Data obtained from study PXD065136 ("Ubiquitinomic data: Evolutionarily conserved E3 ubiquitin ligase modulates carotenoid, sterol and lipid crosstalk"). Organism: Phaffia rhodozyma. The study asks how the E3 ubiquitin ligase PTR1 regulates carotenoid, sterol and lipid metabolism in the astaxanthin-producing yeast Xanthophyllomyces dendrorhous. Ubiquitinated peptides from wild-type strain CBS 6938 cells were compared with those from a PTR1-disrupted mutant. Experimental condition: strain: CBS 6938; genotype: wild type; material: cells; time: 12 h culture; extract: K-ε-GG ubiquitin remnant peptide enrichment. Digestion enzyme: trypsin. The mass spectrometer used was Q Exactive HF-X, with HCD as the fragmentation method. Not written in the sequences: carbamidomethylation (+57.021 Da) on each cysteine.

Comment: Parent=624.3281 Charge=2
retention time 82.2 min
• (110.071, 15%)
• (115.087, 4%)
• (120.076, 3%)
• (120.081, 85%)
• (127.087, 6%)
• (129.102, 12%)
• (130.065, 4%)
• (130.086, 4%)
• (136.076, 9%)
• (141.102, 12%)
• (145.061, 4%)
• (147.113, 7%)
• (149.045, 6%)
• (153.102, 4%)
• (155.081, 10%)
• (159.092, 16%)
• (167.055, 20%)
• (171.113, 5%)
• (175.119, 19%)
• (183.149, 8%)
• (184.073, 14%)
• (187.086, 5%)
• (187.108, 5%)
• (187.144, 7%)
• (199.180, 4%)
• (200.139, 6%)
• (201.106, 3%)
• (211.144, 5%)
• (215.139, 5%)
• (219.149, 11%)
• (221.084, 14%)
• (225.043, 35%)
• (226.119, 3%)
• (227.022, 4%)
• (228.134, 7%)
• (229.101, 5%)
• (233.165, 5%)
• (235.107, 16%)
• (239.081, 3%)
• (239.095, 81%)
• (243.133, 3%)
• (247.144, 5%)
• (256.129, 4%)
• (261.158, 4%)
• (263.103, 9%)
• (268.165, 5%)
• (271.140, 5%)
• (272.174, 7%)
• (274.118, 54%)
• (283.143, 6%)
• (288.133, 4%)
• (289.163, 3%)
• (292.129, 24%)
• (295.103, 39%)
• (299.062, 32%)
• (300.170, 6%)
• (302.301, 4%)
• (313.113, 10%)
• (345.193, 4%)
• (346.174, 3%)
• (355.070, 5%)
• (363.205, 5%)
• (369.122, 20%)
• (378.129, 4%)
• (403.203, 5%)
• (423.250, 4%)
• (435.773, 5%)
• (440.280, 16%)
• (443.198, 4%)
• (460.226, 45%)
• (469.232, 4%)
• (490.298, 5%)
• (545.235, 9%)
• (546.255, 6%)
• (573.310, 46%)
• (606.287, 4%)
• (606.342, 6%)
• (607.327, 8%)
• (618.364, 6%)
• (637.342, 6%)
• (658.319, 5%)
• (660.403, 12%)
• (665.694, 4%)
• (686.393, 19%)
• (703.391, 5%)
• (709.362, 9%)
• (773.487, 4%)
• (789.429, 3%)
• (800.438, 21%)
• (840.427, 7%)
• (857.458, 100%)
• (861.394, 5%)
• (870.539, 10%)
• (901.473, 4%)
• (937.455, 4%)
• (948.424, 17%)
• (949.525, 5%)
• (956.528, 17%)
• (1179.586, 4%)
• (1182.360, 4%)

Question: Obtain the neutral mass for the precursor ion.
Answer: 1246.642 Da; that is (m/z − 1.00728) times 2.

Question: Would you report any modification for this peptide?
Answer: No, none to report.

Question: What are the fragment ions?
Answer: y1 175.119, y2 289.163, y3 403.203, y4 460.226, y5 573.310, y6 686.393, y7 800.438, y8 857.458, y9 956.528, b2 145.061, b3 292.129, y4-NH3 443.198, y8-NH3 840.427, b3-H2O 274.118, b6-NH3 545.235, b7-NH3 658.319, int. VGN 271.140, imm. F 120.081

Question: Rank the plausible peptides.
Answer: GSFVGNLLGNNR
How sure: 99%

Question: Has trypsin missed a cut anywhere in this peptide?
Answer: Missed cleavages: none.